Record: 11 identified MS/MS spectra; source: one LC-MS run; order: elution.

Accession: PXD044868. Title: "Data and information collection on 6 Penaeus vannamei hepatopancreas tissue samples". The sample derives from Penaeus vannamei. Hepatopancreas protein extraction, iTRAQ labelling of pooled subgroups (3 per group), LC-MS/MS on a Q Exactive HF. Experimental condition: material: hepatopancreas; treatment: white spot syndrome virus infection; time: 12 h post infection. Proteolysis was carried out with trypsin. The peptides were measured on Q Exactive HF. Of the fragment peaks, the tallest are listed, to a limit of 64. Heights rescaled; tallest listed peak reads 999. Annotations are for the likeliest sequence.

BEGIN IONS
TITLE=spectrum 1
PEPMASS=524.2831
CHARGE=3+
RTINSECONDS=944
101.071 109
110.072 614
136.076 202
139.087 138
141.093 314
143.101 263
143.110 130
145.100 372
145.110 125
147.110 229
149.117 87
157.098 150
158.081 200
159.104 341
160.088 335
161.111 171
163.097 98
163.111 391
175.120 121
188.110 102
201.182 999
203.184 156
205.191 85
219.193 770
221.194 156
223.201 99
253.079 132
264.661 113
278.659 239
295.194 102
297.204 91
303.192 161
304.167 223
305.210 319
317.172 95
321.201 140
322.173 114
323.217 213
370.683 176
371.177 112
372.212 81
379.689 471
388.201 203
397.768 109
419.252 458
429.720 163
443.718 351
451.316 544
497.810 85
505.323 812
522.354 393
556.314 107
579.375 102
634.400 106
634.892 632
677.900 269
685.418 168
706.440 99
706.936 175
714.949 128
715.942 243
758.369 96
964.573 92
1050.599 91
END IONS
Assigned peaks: y2-NH3 505.323, imm(H) 110.072, y1 451.316, b4++ 379.689, b1 419.252, y2 522.354, b5++ 443.718, intact tag 305.210, b2++ 278.659, imm(Y) 136.076, b4-H2O++ 370.683, y3 685.418, b3++ 322.173, b4-NH3++ 371.177, imm(Q) 101.071, b2 556.314, b4 758.369
Candidate sequences:
* (itraq8)-NHSDQYAK(itraq8) (99%)
Monoisotopic mass: 1569.8361 Da
Source protein: Putative engulfment and cell motility protein 1 (C7M84_019105, A0A3R7LU55)
Protein positions: 373-380
Taxon: Penaeus vannamei

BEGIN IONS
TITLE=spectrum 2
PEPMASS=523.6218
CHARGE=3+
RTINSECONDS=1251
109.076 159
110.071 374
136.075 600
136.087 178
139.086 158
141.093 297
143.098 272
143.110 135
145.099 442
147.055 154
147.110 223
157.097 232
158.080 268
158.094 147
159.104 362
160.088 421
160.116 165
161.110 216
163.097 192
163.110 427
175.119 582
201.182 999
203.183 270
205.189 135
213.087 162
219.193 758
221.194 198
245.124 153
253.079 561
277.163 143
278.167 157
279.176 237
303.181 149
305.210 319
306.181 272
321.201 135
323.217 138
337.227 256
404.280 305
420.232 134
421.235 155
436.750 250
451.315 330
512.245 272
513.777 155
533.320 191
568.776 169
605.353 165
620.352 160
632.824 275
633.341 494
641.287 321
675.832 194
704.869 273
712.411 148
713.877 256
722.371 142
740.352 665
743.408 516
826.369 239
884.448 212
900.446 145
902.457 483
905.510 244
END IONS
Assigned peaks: imm(Y) 136.075, b4 902.457, y1 451.315, b4-H2O 884.448, b3-NH3 722.371, b1 420.232
Candidate sequences:
* (itraq8)-DRYYESK(itraq8) (85%)
* something else (15%)
Monoisotopic mass: 1567.8456 Da
Source protein: 5'-3' exoribonuclease (C7M84_005614, A0A423THA8)
Protein positions: 425-431
Taxon: Penaeus vannamei

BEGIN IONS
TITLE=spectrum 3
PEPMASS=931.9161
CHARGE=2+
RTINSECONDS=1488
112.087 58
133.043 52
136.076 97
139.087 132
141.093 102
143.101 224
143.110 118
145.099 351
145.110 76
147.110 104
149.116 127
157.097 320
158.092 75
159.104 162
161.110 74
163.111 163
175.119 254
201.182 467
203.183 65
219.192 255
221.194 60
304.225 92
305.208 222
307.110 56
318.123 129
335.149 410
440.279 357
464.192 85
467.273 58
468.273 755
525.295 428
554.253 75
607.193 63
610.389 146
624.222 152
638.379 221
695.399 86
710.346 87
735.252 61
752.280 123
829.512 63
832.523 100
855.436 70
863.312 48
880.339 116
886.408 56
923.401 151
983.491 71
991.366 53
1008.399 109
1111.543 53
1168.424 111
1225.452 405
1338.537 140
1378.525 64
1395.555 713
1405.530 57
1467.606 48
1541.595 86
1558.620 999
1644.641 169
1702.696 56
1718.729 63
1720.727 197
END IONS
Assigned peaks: b1 468.273, y11 1395.555, b2 525.295, y2 335.149, y9 1225.452, a1 440.279, y1 175.119, b3 638.379, y4 624.222, prec-NH3++ 923.401, a3 610.389, y10 1338.537, y2-NH3 318.123, y5 752.280, y6 880.339, y8 1168.424, y7 1008.399, imm(Y) 136.076, b4 695.399, y3 464.192, y1-NH3 158.092, b6 983.491, b5 855.436, y11-NH3 1378.525, y4-NH3 607.193, y5-NH3 735.252, imm(R-NH3) 112.087, b7 1111.543, y7-NH3 991.366, imm(C(cam)) 133.043, y6-NH3 863.312
Candidate sequences:
* (itraq8)-YGLGC(cam)QQQC(cam)EC(cam)R (99%)
Monoisotopic mass: 1861.8176 Da
Source protein: Putative multiple epidermal growth factor-like domains protein 6 isoform X6 (C7M84_003530, A0A3R7NFP6)
Protein positions: 967-978
Taxon: Penaeus vannamei

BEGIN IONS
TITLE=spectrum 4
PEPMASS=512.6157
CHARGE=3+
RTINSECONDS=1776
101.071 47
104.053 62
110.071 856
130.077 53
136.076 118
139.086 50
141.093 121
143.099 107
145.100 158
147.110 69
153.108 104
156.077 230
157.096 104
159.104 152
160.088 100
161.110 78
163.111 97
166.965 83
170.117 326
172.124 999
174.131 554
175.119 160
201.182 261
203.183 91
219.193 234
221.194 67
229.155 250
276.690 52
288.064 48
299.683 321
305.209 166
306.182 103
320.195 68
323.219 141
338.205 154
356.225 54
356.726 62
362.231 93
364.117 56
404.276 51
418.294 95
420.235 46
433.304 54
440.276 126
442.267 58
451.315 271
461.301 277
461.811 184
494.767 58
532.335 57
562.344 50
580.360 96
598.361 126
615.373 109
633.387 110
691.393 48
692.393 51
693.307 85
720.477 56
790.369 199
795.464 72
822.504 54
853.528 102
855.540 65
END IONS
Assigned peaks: y7 790.369, intact tag 305.209, y1 175.119, b4 633.387, b4-H2O 615.373, b1 418.294, y6 693.307, b3 532.335, imm(Q) 101.071
Candidate sequences:
* (itraq8)-LGGTLPSQSSER (90%)
Monoisotopic mass: 1534.8258 Da
Source protein: Putative basement membrane-specific heparan sulfate proteoglycan core protein isoform X11 (C7M84_005268, A0A3R7SUV3)
Protein positions: 851-862
Taxon: Penaeus vannamei

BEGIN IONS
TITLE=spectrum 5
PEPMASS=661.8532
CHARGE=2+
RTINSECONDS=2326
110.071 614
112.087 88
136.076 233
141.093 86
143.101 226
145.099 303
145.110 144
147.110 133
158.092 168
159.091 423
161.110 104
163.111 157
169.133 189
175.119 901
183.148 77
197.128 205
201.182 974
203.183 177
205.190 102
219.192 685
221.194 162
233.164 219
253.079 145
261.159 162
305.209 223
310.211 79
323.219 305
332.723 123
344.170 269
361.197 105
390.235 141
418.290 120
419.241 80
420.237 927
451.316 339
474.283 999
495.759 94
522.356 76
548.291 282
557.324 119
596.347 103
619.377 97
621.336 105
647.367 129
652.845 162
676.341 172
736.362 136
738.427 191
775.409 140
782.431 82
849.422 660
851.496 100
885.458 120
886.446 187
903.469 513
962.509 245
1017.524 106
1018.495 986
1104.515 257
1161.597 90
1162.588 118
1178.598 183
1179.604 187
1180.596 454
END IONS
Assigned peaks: y3 474.283, b1 420.237, y1 175.119, b5 849.422, y7 903.469, imm(W) 159.091, b2 548.291, y2-NH3 344.170, b6 962.509, y7-NH3 886.446, y5 676.341, y1-NH3 158.092, prec-H2O++ 652.845, y6 775.409, b3 647.367, y7-H2O 885.458, y2 361.197, a3 619.377, imm(R-NH3) 112.087
Candidate sequences:
* (itraq8)-DQVSDLWR (99%)
Monoisotopic mass: 1321.6933 Da

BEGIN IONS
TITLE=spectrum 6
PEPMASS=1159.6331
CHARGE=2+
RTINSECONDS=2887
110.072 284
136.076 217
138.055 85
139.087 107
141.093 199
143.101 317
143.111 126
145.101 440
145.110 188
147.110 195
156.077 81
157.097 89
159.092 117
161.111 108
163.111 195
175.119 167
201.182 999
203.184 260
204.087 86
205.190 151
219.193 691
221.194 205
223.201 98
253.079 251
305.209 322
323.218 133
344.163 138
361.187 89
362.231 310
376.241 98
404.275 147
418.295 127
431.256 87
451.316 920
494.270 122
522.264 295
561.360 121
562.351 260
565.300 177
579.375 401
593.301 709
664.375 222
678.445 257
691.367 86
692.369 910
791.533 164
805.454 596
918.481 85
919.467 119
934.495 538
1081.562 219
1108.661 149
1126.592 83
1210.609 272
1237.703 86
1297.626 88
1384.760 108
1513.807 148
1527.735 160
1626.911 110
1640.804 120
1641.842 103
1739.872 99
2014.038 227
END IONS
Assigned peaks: y1 451.316, b4 692.369, b3 593.301, b5 805.454, b6 934.495, y2 579.375, b1 362.231, b2 522.264, b8 1210.609, y2-NH3 562.351, y3 678.445, a4 664.375, b7 1081.562, a3 565.300, y4 791.533, b11 1527.735, y7 1108.661, y10 1513.807, a2 494.270, b12 1640.804, y11 1626.911, y9 1384.760, b13 1739.872, b9 1297.626, y8 1237.703
Candidate sequences:
* (itraq8)-GC(cam)AVIEFESTELVQK(itraq8) (99%)
Monoisotopic mass: 2317.2449 Da
Source protein: Putative heterogeneous nuclear ribonucleoprotein M-like isoform X1 (C7M84_020317, A0A3R7SHU0)
Protein positions: 109-123
Taxon: Penaeus vannamei

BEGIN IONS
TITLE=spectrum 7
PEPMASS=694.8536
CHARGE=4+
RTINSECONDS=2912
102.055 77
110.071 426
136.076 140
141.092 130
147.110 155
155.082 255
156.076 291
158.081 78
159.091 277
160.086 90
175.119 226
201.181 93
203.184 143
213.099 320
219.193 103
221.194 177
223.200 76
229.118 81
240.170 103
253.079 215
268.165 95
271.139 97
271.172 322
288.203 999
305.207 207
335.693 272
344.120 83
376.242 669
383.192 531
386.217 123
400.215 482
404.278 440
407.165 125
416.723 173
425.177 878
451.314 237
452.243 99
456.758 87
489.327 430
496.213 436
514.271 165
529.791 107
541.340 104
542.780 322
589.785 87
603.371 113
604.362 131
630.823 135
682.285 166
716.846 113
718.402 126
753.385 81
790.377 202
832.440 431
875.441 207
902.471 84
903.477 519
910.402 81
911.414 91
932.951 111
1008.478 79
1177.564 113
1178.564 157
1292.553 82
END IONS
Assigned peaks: y2 288.203, b4++ 400.215, b1 404.278, imm(H) 110.071, b2++ 271.172, b7++ 542.780, b3++ 335.693, y1 175.119, y16++ 875.441, y14++ 790.377, b6++ 514.271, b19-H2O++ 1178.564, y11++ 630.823, y13++ 716.846, y17++ 932.951, y9++ 529.791, b2 541.340, b5++ 456.758, y8 902.471, imm(E) 102.055
Candidate sequences:
* (itraq8)-VHEELDGIFGDSDRPVTMADLR (99%)
Monoisotopic mass: 2775.3804 Da
Source protein: Cytochrome P450 (C7M84_018472, A0A3R7MJW5)
Protein positions: 327-348
Taxon: Penaeus vannamei

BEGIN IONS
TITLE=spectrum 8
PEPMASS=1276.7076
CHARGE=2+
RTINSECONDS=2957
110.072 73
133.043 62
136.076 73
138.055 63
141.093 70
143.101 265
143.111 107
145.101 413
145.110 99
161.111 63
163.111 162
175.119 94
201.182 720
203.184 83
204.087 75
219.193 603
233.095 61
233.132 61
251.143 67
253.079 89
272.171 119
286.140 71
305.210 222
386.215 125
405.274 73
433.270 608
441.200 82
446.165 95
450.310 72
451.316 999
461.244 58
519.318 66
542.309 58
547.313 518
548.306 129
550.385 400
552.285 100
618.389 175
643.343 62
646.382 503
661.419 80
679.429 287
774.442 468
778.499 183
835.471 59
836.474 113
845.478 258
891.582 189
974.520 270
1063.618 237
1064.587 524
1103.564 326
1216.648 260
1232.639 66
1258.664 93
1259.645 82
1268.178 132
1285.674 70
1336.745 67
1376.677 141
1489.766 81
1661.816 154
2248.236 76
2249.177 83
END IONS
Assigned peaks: y1 451.316, b1 433.270, b2 547.313, b3 646.382, b4 774.442, y2 550.385, b7 1103.564, y3 679.429, b6 974.520, b8 1216.648, b5 845.478, intact tag 305.210, y5 891.582, y4 778.499, a3 618.389, b12 1661.816, b9 1376.677, prec-NH3++ 1268.178, b10 1489.766, y3-H2O 661.419, a1 405.274, IGD internal 286.140, y9 1336.745, a2 519.318, imm(C(cam)) 133.043
Candidate sequences:
* (itraq8)-QNVQAEELC(cam)IGDIVEVK(itraq8) (90%)
Monoisotopic mass: 2551.3777 Da

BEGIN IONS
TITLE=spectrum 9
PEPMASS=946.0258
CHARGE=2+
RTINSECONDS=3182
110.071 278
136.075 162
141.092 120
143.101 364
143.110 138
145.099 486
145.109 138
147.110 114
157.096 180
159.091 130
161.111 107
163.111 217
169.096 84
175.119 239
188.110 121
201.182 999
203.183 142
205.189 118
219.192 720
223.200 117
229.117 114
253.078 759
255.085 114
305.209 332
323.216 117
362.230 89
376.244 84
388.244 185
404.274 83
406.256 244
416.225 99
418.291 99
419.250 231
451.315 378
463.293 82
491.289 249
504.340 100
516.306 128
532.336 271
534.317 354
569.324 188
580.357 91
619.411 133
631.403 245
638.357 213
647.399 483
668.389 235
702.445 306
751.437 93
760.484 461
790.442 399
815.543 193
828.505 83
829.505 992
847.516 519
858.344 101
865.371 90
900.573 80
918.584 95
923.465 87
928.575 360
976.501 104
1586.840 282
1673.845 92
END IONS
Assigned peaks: y1 451.315, intact tag 305.209, b1 491.289, b2 638.357, imm(W) 159.091, b3 751.437, y2 580.357, a1 463.293
Candidate sequences:
* (itraq8)-WFITGTWDEK(itraq8) (90%)
Monoisotopic mass: 1890.0137 Da
Source protein: Oxysterol-binding protein 1 (C7M84_021838, A0A423S907)
Protein positions: 135-144
Taxon: Penaeus vannamei

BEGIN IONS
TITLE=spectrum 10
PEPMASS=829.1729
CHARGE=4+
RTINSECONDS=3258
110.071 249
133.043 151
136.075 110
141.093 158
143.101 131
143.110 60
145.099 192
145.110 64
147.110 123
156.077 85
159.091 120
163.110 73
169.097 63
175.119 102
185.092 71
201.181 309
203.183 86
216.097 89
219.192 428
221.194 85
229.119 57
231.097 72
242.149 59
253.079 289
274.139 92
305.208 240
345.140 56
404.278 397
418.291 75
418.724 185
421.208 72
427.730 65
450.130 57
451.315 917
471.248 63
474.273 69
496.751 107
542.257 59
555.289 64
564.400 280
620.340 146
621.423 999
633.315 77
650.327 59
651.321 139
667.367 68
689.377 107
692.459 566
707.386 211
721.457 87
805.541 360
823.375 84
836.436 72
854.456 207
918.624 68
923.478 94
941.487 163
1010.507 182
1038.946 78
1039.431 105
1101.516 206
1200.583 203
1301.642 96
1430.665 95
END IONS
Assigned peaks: y3 621.423, y1 451.315, y4 692.459, b1 404.278, y5 805.541, y2 564.400, b4 707.386, b5 854.456, b7 1101.516, b8 1200.583, b6 941.487, imm(C(cam)) 133.043, b4-H2O 689.377, b9 1301.642, b10 1430.665, b6-H2O 923.478, NT internal 216.097, TE internal 231.097, b5-H2O 836.436, y6 918.624, LAG internal 242.149, C(cam)SSD internal 450.130, TEN internal 345.140
Candidate sequences:
* (itraq8)-VSESFSC(cam)VTENTC(cam)SSDVTTILAGLK(itraq8) (99%)
Monoisotopic mass: 3312.6679 Da
Source protein: Fibronectin type-III domain-containing protein (C7M84_009145, A0A3R7PHX2)
Protein positions: 1849-1873
Taxon: Penaeus vannamei

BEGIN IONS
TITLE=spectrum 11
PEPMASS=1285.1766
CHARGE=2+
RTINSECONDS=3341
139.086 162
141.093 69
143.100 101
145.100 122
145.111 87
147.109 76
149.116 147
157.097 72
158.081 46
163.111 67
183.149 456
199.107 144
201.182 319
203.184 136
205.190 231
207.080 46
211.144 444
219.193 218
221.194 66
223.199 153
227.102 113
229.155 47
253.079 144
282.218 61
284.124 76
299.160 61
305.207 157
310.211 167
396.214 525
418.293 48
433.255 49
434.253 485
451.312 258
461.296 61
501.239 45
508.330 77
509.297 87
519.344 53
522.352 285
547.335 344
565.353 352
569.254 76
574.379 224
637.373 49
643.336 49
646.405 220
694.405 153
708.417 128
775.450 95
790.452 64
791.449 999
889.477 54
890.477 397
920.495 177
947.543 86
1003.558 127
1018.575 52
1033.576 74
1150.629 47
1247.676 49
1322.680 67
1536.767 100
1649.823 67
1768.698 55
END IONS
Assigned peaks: b1 434.253, b5 890.477, b2 547.335, y2 522.352, y1 451.312, b3 646.405, y6 920.495, y4 708.417, b6 1003.558, b11 1536.767, b4 775.450, PDA internal 284.124, y7 1033.576, b9 1322.680, a2 519.344, y3 637.373, y9 1247.676, b7 1150.629
Candidate sequences:
* (itraq8)-ELVEDLFGDVDLPDADAK(itraq8) (99%)
Monoisotopic mass: 2568.3420 Da
Source protein: U3 small nucleolar RNA-associated protein 18-like protein (C7M84_007802, A0A3R7QPB3)
Protein positions: 49-66
Taxon: Penaeus vannamei